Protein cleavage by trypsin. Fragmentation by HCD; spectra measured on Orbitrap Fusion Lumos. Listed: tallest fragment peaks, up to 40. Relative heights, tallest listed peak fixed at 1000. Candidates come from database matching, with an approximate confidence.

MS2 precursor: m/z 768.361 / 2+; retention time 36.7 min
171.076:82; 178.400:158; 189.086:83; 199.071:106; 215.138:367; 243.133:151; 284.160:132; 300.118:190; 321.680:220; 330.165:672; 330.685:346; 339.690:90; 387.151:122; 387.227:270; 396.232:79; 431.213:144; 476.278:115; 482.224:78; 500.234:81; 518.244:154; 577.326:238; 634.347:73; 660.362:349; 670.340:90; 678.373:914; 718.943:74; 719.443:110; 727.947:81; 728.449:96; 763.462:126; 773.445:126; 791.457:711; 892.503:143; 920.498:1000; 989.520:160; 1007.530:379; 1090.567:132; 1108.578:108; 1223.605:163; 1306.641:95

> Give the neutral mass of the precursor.
Using (m/z − 1.00728) × 2, the mass is 1534.707 Da.

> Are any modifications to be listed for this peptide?
Yes, list a TMTpro tag on the N-terminus and phosphorylation on T10.

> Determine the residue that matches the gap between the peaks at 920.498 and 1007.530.
Taking the difference yields 87.032, in agreement with serine (S), residue mass 87.032.

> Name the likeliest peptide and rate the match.
- [TMTpro]-GNTTLESTDT[Phospho]L, 99%

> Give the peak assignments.
mz,ion
476.278,b2
577.326,b3
678.373,b4
791.457,b5
920.498,b6
1007.530,b7
1108.578,b8
1223.605,b9
215.138,y2-H3PO4
330.165,y3-H3PO4
431.213,y4-H3PO4
518.244,y5-H3PO4
660.362,b4-H2O
773.445,b5-H2O
989.520,b7-H2O
1090.567,b8-H2O
1306.641,b10-H3PO4
763.462,a5
892.503,a6
171.076,internal ST-H2O
189.086,internal ST
243.133,internal LE

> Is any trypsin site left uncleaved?
Zero missed sites.